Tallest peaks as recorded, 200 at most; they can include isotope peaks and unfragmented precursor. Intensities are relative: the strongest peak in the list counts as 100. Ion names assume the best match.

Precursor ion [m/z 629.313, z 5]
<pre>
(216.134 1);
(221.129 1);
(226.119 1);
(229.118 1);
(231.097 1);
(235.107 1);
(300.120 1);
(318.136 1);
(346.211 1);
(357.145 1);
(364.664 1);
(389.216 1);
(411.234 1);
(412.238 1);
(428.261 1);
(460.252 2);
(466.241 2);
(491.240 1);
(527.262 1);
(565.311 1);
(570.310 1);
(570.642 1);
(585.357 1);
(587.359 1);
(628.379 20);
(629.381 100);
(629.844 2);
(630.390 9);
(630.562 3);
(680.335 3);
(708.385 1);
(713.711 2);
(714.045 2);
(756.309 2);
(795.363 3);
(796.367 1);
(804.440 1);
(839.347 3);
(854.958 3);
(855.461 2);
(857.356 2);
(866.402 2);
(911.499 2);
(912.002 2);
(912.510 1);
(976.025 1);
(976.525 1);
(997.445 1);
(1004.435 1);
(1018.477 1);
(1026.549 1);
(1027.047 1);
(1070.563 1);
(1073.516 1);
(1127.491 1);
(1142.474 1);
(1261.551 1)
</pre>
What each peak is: 346.21 is y3; 587.36 is y5; 804.44 is y13++; 854.96 is y14++; 570.31 is y14+++; 911.50 is y15++; 976.03 is y16++; 1026.55 is y17++; 713.71 is y18+++; 756.31 is b7; 857.36 is b8; 1004.44 is b9; 839.35 is b8-H2O; 570.64 is y14+++ M+1; 714.05 is y18+++ M+1; 855.46 is y14++ M+1; 912.00 is y15++ M+1; 912.51 is y15++ M+2; 976.53 is y16++ M+1; 1027.05 is y17++ M+1
Matches:
  SESHSDLTFSTELTNDERKQIHQIAQK: 90%
Modified residues: none
Molecular formula: C132H212N40O49
Measured neutral mass: 3141.529 Da
Order not shown by the fragments: S1-L7, N15-H22, Q23-I24, A25-K27

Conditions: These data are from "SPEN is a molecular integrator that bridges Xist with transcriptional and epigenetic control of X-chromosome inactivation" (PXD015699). Sample from Mus musculus. Experimental condition: material: nuclear extract; extract: GFP-trap immunoprecipitate. The protease used was trypsin. The instrument was Q Exactive HF-X, and the fragmentation method was HCD.